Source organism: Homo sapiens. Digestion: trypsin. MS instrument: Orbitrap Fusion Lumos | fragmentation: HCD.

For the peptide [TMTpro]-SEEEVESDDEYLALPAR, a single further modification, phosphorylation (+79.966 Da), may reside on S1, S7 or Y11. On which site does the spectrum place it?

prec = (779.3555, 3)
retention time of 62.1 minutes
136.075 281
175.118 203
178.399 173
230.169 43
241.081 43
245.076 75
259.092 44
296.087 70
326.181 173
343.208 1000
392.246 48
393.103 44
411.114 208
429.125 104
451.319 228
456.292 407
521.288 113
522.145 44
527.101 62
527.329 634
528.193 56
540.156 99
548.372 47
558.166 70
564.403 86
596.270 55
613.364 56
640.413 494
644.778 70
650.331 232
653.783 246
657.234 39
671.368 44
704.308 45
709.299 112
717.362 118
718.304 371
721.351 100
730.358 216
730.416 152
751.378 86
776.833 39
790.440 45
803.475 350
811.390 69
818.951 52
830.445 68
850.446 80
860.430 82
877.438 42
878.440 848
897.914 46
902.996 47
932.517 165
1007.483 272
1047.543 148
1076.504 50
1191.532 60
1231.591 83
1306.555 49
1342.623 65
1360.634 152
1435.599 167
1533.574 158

The ions y7 at 803.475, y8 at 932.517 and b10 at 1533.574 fit S7 and not Y11. On the basis of b3 at 650.331, b5 at 878.440 and b6 at 1007.483, the site that fits is S7, not S1. The modification resides on S7; written in full, [TMTpro]-SEEEVES[Phospho]DDEYLALPAR.

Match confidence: 0.99
What each peak is: 136.075 is Y immonium | 175.118 is y1 | 241.081 is int. EE-H2O | 245.076 is int. DE | 259.092 is int. EE | 326.181 is y3-NH3 | 343.208 is y3 | 392.246 is b1 | 456.292 is y4 | 521.288 is b2 | 527.101 is int. ES[Phospho]DD | 527.329 is y5 | 640.413 is y6 | 650.331 is b3 | 730.358 is y13-H3PO4 2+ | 803.475 is y7 | 850.446 is a5 | 860.430 is b5-H2O | 878.440 is b5 | 932.517 is y8 | 1007.483 is b6 | 1047.543 is y9 | 1076.504 is b7-H3PO4 | 1191.532 is b8-H3PO4 | 1231.591 is y11-H3PO4 | 1306.555 is b9-H3PO4 | 1360.634 is y12-H3PO4 | 1435.599 is b10-H3PO4 | 1533.574 is b10